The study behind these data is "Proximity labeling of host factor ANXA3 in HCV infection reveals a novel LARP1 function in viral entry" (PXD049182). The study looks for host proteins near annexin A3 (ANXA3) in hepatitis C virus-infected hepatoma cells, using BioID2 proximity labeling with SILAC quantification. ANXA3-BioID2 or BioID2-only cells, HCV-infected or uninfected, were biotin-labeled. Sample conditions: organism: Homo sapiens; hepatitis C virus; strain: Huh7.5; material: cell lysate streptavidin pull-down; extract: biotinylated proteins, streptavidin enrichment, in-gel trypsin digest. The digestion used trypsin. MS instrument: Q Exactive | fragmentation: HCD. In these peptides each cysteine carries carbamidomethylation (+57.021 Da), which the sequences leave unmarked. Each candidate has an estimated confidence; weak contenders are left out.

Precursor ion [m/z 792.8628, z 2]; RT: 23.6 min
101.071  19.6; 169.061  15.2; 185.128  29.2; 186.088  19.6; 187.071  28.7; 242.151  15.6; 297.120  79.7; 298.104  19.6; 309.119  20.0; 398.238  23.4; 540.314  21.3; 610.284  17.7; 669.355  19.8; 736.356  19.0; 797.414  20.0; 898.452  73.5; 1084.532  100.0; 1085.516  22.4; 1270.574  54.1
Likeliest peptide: EGQGEGETQEAAAAAR[+10.0083], probability 99%
Chemical formula: C55[13C]6H99N17[15N]4O28
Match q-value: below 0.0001
Order not shown by the fragments: E1-G2, G4-E5, G6-E7
Peak annotations: [(185.128, "y1+"), (398.238, "y4+"), (540.314, "y6+"), (669.355, "y7+"), (797.414, "y8+"), (898.452, "y9+"), (1084.532, "y11+"), (1270.574, "y13+"), (187.071, "b2+"), (169.061, "b2-H2O+"), (297.120, "b3-H2O+"), (298.104, "b3-NH3+"), (186.088, "int. GQ"), (101.071, "imm Q")]